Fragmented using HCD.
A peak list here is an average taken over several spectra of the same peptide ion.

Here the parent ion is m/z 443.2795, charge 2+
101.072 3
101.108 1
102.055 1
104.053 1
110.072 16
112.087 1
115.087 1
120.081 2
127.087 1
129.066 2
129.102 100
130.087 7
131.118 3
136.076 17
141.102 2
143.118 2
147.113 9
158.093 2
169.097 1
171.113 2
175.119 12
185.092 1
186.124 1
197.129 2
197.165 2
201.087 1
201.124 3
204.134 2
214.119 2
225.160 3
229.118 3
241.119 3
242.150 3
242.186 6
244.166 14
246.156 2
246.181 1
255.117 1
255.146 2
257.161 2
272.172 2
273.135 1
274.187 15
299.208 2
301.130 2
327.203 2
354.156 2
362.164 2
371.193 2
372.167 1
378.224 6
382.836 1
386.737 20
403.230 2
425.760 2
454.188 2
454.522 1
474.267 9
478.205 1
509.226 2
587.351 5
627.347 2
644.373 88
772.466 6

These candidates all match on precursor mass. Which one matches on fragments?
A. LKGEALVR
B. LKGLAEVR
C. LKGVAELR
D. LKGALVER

LKGLAEVR, option B. Count the b and y ions that match: 8 for A, 10 for B, 7 for C and 8 for D.

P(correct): 99%
Ion assignments: 644.373 (y6) | 386.737 (y7(2+)) | 274.187 (y2) | 175.119 (y1) | 474.267 (y4) | 772.466 (y7) | 242.186 (b2) | 378.224 (y7-NH3(2+)) | 587.351 (y5) | 201.124 (internal EV-CO) | 242.150 (internal GLA) | 225.160 (b2-NH3) | 229.118 (internal EV) | 257.161 (y2-NH3) | 158.093 (y1-NH3) | 371.193 (internal GLAE) | 627.347 (y6-NH3) | 143.118 (internal GL-CO) | 299.208 (b3) | 403.230 (y3) | 171.113 (internal GL) | 101.108 (immonium K) | 201.087 (internal AE) | 186.124 (internal KG) | 112.087 (immonium R-NH3) | 102.055 (immonium E)